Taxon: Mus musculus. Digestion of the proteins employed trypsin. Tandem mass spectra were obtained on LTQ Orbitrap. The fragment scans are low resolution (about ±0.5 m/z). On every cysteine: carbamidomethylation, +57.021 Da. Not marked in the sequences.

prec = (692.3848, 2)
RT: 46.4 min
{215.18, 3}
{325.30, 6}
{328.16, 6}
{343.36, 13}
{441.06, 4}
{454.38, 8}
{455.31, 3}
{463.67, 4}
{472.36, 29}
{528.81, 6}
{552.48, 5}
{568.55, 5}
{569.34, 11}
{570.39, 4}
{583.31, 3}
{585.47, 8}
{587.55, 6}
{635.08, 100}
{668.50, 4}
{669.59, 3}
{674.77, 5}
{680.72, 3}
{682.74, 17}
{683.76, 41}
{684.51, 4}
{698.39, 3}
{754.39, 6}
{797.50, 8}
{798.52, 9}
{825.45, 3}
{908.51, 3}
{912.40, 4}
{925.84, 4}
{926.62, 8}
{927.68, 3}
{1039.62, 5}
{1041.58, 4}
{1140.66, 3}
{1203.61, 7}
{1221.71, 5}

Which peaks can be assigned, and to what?
y2 = 343.36; y3 = 472.36; y8++ = 528.81; y9++ = 585.47; y10++ = 635.08; b2 = 215.18; b3 = 328.16; b5 = 569.34; b6 = 668.50; b8 = 912.40; b9 = 1041.58; b10 = 1203.61; y2-H2O = 325.30; y3-H2O = 454.38; y5-H2O = 698.39; y6-NH3 = 798.52; y7-NH3 = 926.62; y8-NH3 = 1039.62; b5-NH3 = 552.48; precursor-H2O++ = 683.76; y7-NH3 M+1 = 927.68

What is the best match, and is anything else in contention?
DVLLQVEDER(+6.02)R(+6.02)
Match probability: 0.99